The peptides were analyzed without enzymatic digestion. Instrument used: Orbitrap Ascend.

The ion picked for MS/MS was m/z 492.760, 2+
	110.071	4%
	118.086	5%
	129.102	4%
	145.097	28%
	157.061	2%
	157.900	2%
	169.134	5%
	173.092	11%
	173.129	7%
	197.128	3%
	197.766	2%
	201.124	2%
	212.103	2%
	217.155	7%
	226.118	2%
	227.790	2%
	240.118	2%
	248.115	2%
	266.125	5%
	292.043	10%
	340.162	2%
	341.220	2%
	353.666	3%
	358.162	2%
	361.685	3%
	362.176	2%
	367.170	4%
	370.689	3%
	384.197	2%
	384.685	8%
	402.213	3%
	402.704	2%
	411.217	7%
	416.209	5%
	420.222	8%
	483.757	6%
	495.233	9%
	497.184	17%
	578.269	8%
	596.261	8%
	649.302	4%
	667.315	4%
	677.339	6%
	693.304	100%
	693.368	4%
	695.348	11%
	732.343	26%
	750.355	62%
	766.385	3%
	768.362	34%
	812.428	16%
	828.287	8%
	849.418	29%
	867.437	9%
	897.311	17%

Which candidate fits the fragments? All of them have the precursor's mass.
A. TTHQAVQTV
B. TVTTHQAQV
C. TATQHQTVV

C

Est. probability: 98%
Peak assignments: {"750.355": "b7-H2O", "768.362": "b7", "849.418": "b8-H2O", "145.097": "a2", "812.428": "y7", "173.092": "b2", "867.437": "b8", "495.233": "internal TQHQ", "384.685": "b7(2+)", "217.155": "y2", "173.129": "internal TV-CO", "483.757": "prec-H2O(2+)", "266.125": "internal QH", "118.086": "y1", "667.315": "b6", "693.368": "y6-H2O", "367.170": "internal TQH", "110.071": "imm H", "649.302": "b6-H2O", "201.124": "internal TV"}